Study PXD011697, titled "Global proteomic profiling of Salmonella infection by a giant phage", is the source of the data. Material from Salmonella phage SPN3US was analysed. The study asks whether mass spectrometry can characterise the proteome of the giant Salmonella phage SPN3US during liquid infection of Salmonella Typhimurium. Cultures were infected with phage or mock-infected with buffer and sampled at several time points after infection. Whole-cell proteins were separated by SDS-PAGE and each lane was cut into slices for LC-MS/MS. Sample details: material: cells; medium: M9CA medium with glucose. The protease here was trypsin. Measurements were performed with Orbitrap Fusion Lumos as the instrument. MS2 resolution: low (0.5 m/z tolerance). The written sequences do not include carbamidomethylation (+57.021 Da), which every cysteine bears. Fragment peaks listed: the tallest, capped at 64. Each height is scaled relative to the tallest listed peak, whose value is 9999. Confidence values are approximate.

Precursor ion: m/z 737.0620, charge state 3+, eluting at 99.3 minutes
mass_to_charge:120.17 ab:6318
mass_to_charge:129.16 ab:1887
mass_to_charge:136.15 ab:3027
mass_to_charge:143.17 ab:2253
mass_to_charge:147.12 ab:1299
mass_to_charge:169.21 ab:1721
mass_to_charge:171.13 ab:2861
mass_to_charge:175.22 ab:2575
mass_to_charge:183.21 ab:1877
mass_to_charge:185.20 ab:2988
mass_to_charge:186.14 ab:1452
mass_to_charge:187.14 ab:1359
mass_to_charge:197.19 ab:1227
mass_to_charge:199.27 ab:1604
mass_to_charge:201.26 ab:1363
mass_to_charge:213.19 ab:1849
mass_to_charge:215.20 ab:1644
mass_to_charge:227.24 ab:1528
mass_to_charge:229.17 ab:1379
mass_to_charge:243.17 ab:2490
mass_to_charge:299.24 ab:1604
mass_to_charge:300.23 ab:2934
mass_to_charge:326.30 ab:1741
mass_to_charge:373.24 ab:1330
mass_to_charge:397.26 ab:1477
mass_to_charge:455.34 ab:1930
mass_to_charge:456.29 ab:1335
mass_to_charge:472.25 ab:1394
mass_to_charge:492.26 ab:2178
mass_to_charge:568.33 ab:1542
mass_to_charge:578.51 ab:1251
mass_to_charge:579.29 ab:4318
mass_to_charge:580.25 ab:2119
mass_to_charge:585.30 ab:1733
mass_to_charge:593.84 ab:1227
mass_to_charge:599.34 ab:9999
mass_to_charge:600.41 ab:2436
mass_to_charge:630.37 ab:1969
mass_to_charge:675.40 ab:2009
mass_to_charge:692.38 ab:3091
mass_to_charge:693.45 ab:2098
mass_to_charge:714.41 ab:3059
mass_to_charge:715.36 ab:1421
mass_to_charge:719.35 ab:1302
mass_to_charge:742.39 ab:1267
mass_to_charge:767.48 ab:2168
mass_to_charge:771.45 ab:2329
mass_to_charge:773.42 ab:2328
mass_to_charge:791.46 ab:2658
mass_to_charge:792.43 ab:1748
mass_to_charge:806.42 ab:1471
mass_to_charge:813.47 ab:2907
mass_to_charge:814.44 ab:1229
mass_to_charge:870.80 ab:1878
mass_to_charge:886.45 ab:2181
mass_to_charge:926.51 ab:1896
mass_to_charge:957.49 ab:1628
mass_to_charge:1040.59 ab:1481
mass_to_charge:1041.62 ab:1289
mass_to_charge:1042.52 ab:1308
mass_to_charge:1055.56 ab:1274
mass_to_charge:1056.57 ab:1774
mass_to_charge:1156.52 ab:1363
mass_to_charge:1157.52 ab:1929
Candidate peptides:
1. VAASQ[+0.9840]GVELGAGIEIVDPEVVR (0.35)
2. another sequence or form (0.65)
Explained peaks:
143.17 → a2
171.13 → b2
175.22 → y1
300.23 → y5^2
373.24 → y3
599.34 → y5
600.41 → y5+i
714.41 → y6
715.36 → y6+i
813.47 → y7
814.44 → y7+i
926.51 → y8
1055.56 → y9